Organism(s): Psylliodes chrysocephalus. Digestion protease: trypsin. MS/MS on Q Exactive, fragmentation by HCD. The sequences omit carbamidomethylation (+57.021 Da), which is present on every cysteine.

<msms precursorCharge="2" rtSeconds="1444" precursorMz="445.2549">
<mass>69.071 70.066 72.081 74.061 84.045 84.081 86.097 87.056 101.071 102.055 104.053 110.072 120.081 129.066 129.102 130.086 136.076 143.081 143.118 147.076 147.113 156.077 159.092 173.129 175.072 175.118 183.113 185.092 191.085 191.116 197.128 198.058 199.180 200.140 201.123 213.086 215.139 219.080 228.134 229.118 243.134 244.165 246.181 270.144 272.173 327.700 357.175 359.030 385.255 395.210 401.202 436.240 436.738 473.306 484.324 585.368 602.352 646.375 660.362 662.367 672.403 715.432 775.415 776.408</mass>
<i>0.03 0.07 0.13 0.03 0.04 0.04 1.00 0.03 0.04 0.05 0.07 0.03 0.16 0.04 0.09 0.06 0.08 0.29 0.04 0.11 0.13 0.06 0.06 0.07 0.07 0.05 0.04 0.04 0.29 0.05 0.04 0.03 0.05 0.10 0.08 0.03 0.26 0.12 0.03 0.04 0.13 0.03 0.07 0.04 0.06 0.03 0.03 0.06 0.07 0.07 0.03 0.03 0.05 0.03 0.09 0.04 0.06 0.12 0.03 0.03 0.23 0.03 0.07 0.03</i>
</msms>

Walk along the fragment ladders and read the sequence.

Charge 2+ and m/z 445.2549 put the neutral mass of the precursor at 888.495 Da.

y-ion ladder, read starting at the C-terminus, from H2O plus a proton (19.018):
y1 147.113: +128.095 = K
y2 246.181: +99.068 = V
y4 473.306: +227.125 = a gap that fits A + R, or L/I + N, or Q + V (order open)
y5 602.352: +129.046 = E
y6 715.432: +113.080 = L/I
Difference between MH+ and the last y ion: 174.07 = maybe S + S

Result: <174.07>LE<227.125>VK, incomplete where a mass is shown. Each L may be isoleucine.

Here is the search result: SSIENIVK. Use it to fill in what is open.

174.07 = SS (calculated 174.064)
227.125 = NI (calculated 227.127)
Total: 888.492 Da calculated, 888.495 Da from the precursor.

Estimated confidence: 0.99
Peak assignments:
m/z 72.081: imm. V
m/z 84.045: imm. E-H2O
m/z 84.081: imm. K-NH3
m/z 86.097: imm. L/I
m/z 87.056: imm. N
m/z 102.055: imm. E
m/z 129.102: y1-H2O
m/z 130.086: y1-NH3
m/z 147.076: a2
m/z 147.113: y1
m/z 175.072: b2
m/z 246.181: y2
m/z 270.144: b3-H2O
m/z 357.175: internal IEN
m/z 436.240: prec-H2O++
m/z 436.738: prec-NH3++
m/z 473.306: y4
m/z 602.352: y5
m/z 715.432: y6